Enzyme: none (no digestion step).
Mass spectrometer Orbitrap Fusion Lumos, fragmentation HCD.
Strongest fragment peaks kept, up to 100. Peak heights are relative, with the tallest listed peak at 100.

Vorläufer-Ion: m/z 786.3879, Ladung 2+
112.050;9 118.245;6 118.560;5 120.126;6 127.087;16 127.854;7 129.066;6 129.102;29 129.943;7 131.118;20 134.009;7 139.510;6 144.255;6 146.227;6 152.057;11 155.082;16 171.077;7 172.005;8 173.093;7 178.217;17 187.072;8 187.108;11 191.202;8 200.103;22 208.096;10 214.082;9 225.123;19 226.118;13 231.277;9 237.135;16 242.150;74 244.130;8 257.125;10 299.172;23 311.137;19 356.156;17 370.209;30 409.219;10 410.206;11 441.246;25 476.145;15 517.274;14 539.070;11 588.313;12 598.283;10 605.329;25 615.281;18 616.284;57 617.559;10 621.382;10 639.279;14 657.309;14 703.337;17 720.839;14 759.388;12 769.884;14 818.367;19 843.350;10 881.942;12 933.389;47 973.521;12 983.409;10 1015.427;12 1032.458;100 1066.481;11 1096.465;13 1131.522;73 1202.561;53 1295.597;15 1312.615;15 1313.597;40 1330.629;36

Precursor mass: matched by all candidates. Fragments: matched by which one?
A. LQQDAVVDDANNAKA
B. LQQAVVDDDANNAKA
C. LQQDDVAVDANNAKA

Result: B, LQQAVVDDDANNAKA.

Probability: 0.99
Fragment annotation: 187.072 (DA internal); 200.103 (QA internal); 225.123 (b2-NH3); 242.150 (b2); 257.125 (QQ internal); 299.172 (QAV internal); 370.209 (b3); 441.246 (b4); 517.274 (y5); 588.313 (y6); 657.309 (y13-NH3²⁺); 703.337 (y7); 720.839 (y14-H2O²⁺); 818.367 (y8); 933.389 (y9); 1015.427 (y10-NH3); 1032.458 (y10); 1131.522 (y11); 1202.561 (y12); 1312.615 (y13-H2O); 1313.597 (y13-NH3); 1330.629 (y13)